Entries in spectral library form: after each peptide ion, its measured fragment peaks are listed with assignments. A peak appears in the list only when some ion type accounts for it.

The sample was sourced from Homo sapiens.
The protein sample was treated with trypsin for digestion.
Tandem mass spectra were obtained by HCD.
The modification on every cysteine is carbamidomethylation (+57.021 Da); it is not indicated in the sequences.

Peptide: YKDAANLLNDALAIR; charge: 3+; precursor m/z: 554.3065
136.076 | 23 immonium Y; 175.119 | 31 y1
301.113 | 10 internal-NDA; 342.214 | 9 y3-NH3
359.241 | 27 y3; 472.324 | 44 y4
543.363 | 38 y5; 658.388 | 28 y6
663.310 | 19 b6; 755.406 | 18 y7-NH3
772.434 | 100 y7; 776.396 | 27 b7
885.519 | 17 y8
Confidence: 0.98

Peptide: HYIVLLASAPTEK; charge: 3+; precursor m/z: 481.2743
110.072 | 45 immonium H; 129.103 | 39 y1-H2O
130.087 | 21 y1-NH3; 136.076 | 41 immonium Y
147.112 | 27 y1; 273.133 | 24 a2
301.130 | 69 b2; 414.214 | 17 b3
474.257 | 74 y4; 513.284 | 100 b4
626.365 | 97 b5; 703.363 | 63 y7
739.456 | 27 b6
Confidence: 0.99

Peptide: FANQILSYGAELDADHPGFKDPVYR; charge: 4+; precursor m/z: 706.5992
101.071 | 14 immonium Q; 102.055 | 10 immonium E
110.072 | 17 immonium H; 120.081 | 45 immonium F
129.066 | 9 internal-GA; 136.076 | 79 immonium Y
173.129 | 7 internal-LS-CO; 175.119 | 13 y1
191.118 | 12 a2; 201.087 | 7 internal-AE
201.124 | 7 internal-LS; 219.112 | 10 b2
243.109 | 20 internal-NQ; 356.192 | 8 internal-NQI
461.216 | 18 b4; 534.303 | 100 y4
539.789 | 17 y9²⁺; 546.301 | 11 a5
557.270 | 11 b5-NH3; 574.296 | 16 b5
608.316 | 21 y10²⁺; 701.352 | 18 y12²⁺
758.863 | 48 y13²⁺; 774.416 | 10 b7
815.406 | 32 y14²⁺; 870.928 | 9 y15-H2O²⁺
879.922 | 26 y15²⁺; 915.444 | 11 y16²⁺
935.438 | 9 y17-NH3²⁺; 943.955 | 31 y17²⁺
981.512 | 9 y8; 994.500 | 7 b9
1025.486 | 13 y18²⁺; 1068.992 | 13 y19²⁺
1078.565 | 66 y9; 1215.639 | 10 y10
Confidence: 0.99